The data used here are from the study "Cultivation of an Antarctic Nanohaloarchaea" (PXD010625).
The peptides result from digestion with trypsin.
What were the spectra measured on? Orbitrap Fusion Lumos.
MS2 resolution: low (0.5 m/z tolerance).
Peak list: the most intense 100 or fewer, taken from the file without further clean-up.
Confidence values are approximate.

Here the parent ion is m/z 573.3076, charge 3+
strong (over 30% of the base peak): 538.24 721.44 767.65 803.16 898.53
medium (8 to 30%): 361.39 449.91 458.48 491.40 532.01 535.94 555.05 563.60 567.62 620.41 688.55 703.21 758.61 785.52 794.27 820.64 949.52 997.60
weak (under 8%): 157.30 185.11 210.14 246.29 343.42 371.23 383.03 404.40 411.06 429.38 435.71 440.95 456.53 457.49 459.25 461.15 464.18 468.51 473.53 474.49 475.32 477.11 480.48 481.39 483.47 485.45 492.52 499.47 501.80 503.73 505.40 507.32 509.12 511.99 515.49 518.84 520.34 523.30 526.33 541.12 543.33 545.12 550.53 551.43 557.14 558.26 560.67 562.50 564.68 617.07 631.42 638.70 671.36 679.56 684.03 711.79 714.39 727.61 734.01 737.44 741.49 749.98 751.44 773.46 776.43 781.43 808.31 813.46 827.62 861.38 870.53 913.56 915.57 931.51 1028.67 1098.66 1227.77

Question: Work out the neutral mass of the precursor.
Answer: 1716.901 Da, where the mass equals 3 times (m/z − 1.00728).

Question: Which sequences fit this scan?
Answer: LAEERGIEVTESKTR
Estimated probability: 0.99

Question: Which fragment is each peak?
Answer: y14^2 (803.16) | y13^2 (767.65) | y6 (721.44) | b8 (898.53) | p-18^3 (567.62) | y12^2 (703.21) | y5 (620.41) | b9 (997.60) | y4 (491.40) | y6^2 (361.39) | y7 (820.64) | b8^2 (449.91) | y13-18^2 (758.61) | y14^3 (535.94) | y9^2 (532.01) | y8 (949.52) | y8^2 (475.32) | y3 (404.40) | b2 (185.11) | b11 (1227.77) | y4 M+1 (492.52) | b10 (1098.66) | b7-18 (751.44)

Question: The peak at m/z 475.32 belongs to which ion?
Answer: That's y8^2 at m/z 475.32, in other words the last 8 residues (EVTESKTR), charge 2+.

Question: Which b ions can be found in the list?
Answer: b2, b8, b9, b10 and b11.

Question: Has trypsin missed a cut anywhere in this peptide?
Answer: It contains 2, located after R5 and K13.

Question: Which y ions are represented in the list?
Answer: y3, y4, y5, y6, y7, y8, y9, y12, y13 and y14.